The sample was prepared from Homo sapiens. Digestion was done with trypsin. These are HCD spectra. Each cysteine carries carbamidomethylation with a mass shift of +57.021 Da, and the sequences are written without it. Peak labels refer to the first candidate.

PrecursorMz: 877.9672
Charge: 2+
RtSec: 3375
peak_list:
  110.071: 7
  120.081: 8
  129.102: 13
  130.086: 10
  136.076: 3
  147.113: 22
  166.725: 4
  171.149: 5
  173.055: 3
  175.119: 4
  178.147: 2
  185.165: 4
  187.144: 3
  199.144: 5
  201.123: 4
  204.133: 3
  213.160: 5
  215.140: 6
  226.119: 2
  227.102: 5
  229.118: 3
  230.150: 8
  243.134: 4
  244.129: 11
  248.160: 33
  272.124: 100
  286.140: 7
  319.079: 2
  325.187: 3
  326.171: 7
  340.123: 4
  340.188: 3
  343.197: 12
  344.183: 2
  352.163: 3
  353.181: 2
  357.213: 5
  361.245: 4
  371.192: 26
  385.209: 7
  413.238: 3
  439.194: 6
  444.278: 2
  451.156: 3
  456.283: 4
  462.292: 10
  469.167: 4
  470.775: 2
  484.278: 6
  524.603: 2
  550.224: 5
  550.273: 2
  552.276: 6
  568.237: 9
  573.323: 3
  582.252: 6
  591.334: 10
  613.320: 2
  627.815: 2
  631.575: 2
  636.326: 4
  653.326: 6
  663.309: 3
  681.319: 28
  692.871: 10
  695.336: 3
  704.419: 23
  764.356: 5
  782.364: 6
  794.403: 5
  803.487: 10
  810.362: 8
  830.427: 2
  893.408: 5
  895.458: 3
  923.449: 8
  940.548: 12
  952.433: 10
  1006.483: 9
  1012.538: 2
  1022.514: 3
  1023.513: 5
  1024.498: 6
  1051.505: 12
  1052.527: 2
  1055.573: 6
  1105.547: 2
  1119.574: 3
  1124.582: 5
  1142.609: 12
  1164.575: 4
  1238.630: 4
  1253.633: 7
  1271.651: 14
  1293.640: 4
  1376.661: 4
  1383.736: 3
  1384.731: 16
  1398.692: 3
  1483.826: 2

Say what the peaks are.
ion	m/z
b3	272.124
y2	248.160
b4	371.192
y6	704.419
y1	147.113
y12	1384.731
y11	1271.651
y1-H2O	129.102
y10	1142.609
b10	1051.505
y8	940.548
a4	343.197
a3	244.129
b9	952.433
y12^2	692.871
y7	803.487
y4	462.292
y1-NH3	130.086
y5	591.334
y2-H2O	230.150
internal-IET-H2O	326.171
imm H	110.071
y11-H2O	1253.633
internal-SDHV	439.194
y9	1055.573
internal-TL	215.140
b5	484.278
internal-VL	213.160
internal-VV	199.144
a10	1023.513
y10-H2O	1124.582
internal-VV-CO	171.149
internal-Q(+0.98)SDH	469.167
internal-VL-CO	185.165
b12	1293.640
internal-SDH	340.123
internal-LQ(+0.98)	243.134
b13-H2O	1376.661
y11^2	636.326
a5	456.283
y3	361.245
b2	173.055
internal-DHV	352.163
y5-H2O	573.323
internal-TL-CO	187.144
b4-H2O	353.181
y8^2	470.775
b6	613.320
y4-H2O	444.278
y11-NH3^2	627.815
internal-IET	344.183

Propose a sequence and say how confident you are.
GDVVLQ(+0.98)SDHVIETLTK
Estimated confidence: 99%
Other contenders: none in contention

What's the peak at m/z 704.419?
Ion: y6. m/z: 704.419. Corresponds to the last 6 residues (IETLTK), charge 1+.

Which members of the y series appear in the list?
y1, y2, y3, y4, y5, y6, y7, y8, y9, y10, y11 and y12.